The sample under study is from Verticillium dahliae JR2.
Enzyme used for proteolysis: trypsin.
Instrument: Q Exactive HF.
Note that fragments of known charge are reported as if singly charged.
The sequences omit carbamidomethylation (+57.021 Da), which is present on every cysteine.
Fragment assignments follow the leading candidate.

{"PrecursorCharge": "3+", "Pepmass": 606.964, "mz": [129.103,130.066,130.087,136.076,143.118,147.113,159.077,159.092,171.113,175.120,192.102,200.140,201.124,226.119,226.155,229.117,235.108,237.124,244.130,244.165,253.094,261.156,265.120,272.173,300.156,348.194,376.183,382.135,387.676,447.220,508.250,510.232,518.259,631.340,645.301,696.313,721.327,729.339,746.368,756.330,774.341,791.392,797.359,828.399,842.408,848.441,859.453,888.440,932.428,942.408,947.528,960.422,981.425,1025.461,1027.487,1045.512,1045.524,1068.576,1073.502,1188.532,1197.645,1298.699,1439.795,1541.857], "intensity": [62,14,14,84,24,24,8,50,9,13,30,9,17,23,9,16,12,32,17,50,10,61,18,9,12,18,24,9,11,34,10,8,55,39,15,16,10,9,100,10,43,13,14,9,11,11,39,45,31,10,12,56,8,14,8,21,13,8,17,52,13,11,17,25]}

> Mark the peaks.
147.113,y1
261.156,y2
376.183,y3
447.220,y4
518.259,y5
631.340,y6
746.368,y7
859.453,y8
1045.524,y9
828.399,y14²⁺
265.120,b2
645.301,b5
774.341,b6
387.676,b6²⁺
960.422,b7
1073.502,b8
1188.532,b9
129.103,y1-H2O
130.087,y1-NH3
244.130,y2-NH3
729.339,y7-NH3
756.330,b6-H2O
942.408,b7-H2O
237.124,a2
932.428,a7
1045.512,a8
201.124,int ID-CO
229.117,int ID
253.094,int DH
300.156,int DLA
382.135,int DHE
510.232,int KDHE
136.076,imm. Y
159.092,imm. W

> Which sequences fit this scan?
YTKDHEWIDLAADNK (confidence 0.90)

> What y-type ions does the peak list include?
y1, y2, y3, y4, y5, y6, y7, y8, y9 and y14.